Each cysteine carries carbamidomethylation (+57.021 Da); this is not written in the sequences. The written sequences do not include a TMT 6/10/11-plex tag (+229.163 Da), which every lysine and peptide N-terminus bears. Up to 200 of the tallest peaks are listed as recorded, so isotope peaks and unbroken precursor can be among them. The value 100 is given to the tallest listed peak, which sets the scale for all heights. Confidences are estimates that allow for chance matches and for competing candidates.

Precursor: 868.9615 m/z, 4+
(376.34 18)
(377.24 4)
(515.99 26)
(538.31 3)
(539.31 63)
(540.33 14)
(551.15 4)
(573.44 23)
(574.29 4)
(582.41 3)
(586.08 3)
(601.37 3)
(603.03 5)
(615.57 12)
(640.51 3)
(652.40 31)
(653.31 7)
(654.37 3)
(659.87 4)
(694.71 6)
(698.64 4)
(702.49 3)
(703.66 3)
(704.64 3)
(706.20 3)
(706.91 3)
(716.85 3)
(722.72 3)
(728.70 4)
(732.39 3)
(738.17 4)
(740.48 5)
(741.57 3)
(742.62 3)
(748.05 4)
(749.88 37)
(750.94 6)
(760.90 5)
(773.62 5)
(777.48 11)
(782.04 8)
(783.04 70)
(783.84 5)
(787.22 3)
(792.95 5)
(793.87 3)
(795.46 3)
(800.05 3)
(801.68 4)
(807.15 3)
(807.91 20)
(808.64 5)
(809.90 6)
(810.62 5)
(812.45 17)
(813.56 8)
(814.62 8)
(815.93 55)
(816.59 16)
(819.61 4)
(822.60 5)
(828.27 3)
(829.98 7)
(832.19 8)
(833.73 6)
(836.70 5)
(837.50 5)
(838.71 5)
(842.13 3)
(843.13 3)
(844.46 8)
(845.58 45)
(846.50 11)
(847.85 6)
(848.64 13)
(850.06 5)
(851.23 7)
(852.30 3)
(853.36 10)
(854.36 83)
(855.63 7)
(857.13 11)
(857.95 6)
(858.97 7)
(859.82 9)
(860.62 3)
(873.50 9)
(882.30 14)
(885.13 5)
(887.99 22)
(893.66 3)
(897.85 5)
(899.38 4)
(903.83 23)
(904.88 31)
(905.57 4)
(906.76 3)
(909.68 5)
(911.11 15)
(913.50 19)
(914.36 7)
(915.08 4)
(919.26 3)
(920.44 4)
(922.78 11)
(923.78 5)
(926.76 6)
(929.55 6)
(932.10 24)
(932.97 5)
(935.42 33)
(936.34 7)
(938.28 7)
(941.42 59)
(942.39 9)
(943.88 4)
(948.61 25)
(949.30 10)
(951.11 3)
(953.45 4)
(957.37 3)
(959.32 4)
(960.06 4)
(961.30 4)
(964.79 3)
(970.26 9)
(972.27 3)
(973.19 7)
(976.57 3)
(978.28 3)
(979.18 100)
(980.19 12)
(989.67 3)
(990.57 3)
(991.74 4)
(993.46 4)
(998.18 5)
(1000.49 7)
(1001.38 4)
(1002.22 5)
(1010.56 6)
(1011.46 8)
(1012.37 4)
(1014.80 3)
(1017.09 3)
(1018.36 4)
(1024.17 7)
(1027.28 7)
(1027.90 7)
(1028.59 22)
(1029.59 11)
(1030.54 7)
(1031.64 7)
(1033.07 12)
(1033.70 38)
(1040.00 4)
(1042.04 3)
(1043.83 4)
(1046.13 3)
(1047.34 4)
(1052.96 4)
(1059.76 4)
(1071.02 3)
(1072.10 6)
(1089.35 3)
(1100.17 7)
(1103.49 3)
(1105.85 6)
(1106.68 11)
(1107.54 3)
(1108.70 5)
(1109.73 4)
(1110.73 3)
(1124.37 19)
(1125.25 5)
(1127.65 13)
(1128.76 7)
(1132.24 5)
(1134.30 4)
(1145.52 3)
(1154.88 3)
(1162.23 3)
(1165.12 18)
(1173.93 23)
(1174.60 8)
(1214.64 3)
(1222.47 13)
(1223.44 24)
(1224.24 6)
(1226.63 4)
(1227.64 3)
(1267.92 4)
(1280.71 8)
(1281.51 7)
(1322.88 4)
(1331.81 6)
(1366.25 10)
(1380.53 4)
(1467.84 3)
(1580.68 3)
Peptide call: SRLEVTDDLEKVCNEVVDTCLYK
Match probability: 99%
Mods: only the fixed ones
Elemental formula: C141[13C]12H253N34[15N]3O49S2
Calculated mass: 3471.8198 Da
Mass error: -0.8 ppm
Intensity explained: 41%
From protein: Protein phosphatase 1A (Ppm1a, P20650)
Assignments: 376.34 [y1] | 377.24 [y1 isotope] | 515.99 [b7++] | 539.31 [y2] | 540.33 [y2 isotope] | 573.44 [b8++] | 615.57 [b12+++] | 652.40 [y3] | 653.31 [y3 isotope] | 749.88 [b15+++] | 783.04 [b16+++] | 812.45 [y4] | 813.56 [y4 isotope] | 854.36 [b18+++] | 887.99 [b19+++] | 913.50 [y5] | 914.36 [y5 isotope] | 922.78 [b12++] | 941.42 [b20+++] | 979.18 [b21+++] | 1011.46 [y6-NH3] | 1012.37 [y6-NH3 isotope] | 1028.59 [y6] | 1029.59 [y6 isotope] | 1124.37 [b15++] | 1127.65 [y7] | 1128.76 [y7 isotope] | 1145.52 [b8] | 1173.93 [b16++] | 1222.47 [y16++] | 1223.44 [b17++] | 1226.63 [y8] | 1227.64 [y8 isotope] | 1280.71 [b18++]

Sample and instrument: Taxon: Rattus norvegicus. Sample conditions: strain: Han Wistar (RjHan:WI); time: 12 weeks on diet; diet: CDAA and CSAA animals mixed in one TMT plex. Proteolysis: trypsin. Fragmentation by CID; spectra measured on Orbitrap Fusion Lumos. The fragment scans are low resolution (about ±0.5 m/z).